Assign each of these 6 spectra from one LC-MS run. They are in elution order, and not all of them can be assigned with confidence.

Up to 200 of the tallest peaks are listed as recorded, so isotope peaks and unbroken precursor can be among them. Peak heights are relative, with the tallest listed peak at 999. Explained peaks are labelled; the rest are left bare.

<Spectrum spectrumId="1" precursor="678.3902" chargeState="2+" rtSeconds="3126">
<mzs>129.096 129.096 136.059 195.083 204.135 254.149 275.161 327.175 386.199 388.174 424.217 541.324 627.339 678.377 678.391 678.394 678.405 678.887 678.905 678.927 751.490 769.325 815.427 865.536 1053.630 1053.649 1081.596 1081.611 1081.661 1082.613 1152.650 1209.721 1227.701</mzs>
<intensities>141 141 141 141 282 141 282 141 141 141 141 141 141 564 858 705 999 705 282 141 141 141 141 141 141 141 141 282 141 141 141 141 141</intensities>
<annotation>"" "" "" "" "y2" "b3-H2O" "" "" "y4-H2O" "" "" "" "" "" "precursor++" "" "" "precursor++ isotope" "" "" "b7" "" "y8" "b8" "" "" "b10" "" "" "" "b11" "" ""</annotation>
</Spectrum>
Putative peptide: GTLLRPLNSEAGK 75%; something else 25%
Observed mass: 1354.766 Da

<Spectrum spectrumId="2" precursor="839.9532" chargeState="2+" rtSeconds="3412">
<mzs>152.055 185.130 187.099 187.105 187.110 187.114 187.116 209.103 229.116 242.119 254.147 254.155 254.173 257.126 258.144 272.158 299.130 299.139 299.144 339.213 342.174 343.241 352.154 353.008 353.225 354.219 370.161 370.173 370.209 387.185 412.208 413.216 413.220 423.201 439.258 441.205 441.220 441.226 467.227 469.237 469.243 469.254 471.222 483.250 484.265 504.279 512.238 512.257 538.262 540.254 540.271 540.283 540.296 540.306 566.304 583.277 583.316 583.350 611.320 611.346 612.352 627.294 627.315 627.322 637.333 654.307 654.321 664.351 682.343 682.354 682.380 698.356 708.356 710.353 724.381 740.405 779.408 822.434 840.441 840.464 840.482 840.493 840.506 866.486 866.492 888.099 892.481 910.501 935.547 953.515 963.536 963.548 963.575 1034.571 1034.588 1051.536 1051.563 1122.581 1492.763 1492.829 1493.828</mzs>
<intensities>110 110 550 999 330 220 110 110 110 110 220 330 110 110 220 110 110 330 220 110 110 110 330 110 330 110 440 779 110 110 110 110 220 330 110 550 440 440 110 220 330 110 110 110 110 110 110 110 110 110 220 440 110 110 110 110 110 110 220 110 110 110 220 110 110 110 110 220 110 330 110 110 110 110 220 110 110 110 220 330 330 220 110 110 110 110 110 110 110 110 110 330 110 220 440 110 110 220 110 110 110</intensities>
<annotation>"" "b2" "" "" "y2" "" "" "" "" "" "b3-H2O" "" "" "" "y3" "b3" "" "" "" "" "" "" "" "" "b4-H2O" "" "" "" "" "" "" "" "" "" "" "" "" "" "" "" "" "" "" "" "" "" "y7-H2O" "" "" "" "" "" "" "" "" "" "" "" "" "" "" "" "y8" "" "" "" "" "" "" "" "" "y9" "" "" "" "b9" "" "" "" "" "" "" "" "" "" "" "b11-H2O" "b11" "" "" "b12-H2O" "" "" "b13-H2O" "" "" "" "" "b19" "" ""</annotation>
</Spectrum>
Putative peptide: LASVPSGGAVAAAPSGGAAPA 75%; something else 25%
Observed mass: 1677.892 Da

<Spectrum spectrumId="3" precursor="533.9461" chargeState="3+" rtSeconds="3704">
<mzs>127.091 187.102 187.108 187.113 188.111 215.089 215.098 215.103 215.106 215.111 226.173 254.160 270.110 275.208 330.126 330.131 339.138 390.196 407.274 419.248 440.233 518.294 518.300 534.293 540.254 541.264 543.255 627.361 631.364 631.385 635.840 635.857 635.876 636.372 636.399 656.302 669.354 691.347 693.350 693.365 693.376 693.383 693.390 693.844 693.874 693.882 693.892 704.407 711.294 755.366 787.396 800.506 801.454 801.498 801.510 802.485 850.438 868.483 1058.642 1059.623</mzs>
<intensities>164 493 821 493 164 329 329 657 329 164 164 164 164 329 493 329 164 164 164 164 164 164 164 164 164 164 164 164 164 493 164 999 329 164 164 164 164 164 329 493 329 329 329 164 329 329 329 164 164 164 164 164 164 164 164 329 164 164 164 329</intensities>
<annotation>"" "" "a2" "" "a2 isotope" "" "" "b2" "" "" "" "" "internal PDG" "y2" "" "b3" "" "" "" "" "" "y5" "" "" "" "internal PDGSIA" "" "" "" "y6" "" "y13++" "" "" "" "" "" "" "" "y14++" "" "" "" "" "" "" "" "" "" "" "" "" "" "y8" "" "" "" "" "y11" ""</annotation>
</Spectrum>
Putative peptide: DVDPDGSIAVLAGDKK 80%; something else 20%
Observed mass: 1598.816 Da

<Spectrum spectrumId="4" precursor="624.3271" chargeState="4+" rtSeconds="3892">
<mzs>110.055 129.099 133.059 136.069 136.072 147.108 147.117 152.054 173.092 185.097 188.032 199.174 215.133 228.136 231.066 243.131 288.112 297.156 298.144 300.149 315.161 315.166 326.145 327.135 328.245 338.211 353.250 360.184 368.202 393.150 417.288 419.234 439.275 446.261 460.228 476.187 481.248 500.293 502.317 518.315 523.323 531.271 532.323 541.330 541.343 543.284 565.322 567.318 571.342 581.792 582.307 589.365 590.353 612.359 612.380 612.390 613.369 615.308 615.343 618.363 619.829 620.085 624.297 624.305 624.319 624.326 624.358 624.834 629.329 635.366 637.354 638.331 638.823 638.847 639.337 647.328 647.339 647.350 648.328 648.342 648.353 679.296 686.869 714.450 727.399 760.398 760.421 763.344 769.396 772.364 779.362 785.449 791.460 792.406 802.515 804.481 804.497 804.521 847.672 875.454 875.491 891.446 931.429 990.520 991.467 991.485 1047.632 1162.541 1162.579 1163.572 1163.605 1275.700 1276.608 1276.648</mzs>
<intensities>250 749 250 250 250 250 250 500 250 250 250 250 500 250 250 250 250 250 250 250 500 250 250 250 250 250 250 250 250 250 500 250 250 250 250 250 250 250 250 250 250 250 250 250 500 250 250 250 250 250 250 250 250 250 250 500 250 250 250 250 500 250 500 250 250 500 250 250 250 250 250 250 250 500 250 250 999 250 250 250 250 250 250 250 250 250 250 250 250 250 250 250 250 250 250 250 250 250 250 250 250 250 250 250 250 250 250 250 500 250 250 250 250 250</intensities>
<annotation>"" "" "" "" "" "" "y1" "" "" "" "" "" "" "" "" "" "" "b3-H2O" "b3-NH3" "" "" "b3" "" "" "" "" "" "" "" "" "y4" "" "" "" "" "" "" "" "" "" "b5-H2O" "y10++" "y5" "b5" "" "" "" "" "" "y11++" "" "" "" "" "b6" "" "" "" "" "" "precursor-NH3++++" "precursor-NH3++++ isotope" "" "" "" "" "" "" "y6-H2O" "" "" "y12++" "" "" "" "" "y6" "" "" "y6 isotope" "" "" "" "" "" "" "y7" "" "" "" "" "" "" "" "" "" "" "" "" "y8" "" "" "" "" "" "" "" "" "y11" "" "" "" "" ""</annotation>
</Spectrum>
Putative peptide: GKEILATSGM(+15.99)TIITADDLDDAAKK at M+1 90%
PTMs: oxidation on M10
Species: Chlamydomonas reinhardtii
Observed mass: 2493.279 Da (M+1 peak)
Order taken from the database: G1-E3, T7-I12, A15-D16, A21-K23

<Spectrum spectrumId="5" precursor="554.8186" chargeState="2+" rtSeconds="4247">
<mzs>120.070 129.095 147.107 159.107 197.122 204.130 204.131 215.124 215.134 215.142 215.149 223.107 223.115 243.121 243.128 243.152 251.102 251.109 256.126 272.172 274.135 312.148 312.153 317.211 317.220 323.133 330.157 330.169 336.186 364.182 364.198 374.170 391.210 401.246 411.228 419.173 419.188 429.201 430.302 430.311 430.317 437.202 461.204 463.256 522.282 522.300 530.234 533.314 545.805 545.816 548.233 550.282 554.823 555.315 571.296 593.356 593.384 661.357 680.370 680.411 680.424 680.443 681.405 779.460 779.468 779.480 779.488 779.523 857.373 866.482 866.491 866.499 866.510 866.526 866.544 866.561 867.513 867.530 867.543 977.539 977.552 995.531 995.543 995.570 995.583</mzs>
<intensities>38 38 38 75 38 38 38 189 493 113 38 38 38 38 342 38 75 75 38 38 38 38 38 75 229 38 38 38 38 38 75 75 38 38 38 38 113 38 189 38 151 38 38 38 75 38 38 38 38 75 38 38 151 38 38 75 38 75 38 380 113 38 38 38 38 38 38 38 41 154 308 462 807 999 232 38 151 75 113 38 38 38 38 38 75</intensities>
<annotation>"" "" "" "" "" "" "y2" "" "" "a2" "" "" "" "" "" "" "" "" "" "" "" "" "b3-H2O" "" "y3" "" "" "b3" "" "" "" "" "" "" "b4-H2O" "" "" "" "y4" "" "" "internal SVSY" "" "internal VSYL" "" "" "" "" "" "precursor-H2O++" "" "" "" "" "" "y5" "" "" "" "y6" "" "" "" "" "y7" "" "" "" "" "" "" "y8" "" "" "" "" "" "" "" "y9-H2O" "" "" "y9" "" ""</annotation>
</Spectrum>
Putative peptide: LESVSYLLGK 99%
PTMs: none
Species: Chlamydomonas reinhardtii
Observed mass: 1107.623 Da
Peptide ends: one end was not made by the enzyme
Order taken from the database: G9-K10

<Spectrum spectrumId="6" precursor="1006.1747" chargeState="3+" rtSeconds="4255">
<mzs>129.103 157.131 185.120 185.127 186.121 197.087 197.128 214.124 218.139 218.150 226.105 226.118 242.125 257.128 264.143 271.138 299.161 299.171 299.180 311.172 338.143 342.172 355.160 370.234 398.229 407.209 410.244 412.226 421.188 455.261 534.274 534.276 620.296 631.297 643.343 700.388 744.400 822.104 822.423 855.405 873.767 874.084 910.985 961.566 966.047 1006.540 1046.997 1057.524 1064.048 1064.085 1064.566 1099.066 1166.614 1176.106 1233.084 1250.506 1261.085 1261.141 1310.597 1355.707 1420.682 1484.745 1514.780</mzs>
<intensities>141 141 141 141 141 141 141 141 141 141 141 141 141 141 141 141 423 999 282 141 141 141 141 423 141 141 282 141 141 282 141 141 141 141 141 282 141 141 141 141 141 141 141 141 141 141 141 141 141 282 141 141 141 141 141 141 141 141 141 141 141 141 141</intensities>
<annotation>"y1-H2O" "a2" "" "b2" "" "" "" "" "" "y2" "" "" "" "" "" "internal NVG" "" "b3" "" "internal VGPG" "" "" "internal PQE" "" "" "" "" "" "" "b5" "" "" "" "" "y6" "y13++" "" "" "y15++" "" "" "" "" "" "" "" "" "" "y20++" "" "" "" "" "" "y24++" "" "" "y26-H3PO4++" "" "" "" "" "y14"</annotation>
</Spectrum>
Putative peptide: ALNVGPGGGS(+79.97)PVSTVEDTGRVELTPQEAAK 85%; something else 15%
PTMs: phosphorylation on S10
Species: Chlamydomonas reinhardtii
Observed mass: 3015.502 Da
Peptide ends: one end was not made by the enzyme
Order taken from the database: A1-L2, V4-G5, G7-S10, P11-V15, T18-T24, P25-A28, A29-K30

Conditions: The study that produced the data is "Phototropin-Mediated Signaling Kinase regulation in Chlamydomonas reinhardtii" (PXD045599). The sample was obtained from Chlamydomonas reinhardtii. Proteins were proteolysed with trypsin. The peptides were measured on TripleTOF 5600.